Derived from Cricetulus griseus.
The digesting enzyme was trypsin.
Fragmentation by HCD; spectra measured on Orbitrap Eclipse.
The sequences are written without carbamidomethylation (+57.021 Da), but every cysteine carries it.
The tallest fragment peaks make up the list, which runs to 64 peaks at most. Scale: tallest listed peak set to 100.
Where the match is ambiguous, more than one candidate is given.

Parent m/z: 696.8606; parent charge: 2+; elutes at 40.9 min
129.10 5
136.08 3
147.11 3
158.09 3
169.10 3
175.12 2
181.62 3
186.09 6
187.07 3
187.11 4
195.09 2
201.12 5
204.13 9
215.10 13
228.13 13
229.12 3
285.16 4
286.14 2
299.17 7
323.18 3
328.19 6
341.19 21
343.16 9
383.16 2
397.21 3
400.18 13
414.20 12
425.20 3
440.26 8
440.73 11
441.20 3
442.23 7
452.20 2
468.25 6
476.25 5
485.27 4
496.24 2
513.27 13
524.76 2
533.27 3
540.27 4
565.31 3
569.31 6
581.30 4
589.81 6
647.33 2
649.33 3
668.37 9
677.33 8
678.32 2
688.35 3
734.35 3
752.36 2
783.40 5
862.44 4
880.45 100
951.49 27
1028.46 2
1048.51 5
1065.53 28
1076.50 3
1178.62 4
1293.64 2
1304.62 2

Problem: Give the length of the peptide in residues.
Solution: Residue count: 13.

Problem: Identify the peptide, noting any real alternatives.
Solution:
1. VDINAPDVEVHGK, probability 99%

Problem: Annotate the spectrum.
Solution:
  129.10 y1-H2O
  147.11 y1
  158.09 internal NA-CO
  169.10 internal AP
  186.09 internal NA
  187.11 a2
  195.09 internal HG
  201.12 internal DI-CO
  204.13 y2
  215.10 b2
  228.13 internal IN
  229.12 internal DI
  299.17 internal INA
  323.18 y3-H2O
  328.19 b3
  341.19 y3
  343.16 internal DIN
  414.20 internal DINA
  425.20 b4-NH3
  440.26 y4
  440.73 y8^2
  441.20 internal PDVE
  442.23 b4
  476.25 y9^2
  485.27 a5
  496.24 b5-NH3
  513.27 b5
  524.76 y10-NH3^2
  533.27 y10^2
  540.27 internal PDVEV
  569.31 y5
  581.30 y11-NH3^2
  589.81 y11^2
  647.33 y12^2
  668.37 y6
  677.33 internal PDVEVH
  688.35 precursor-NH3^2
  783.40 y7
  862.44 y8-H2O
  880.45 y8
  951.49 y9
  1048.51 y10-NH3
  1065.53 y10
  1178.62 y11
  1293.64 y12

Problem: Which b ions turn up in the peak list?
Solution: b2, b3, b4 and b5.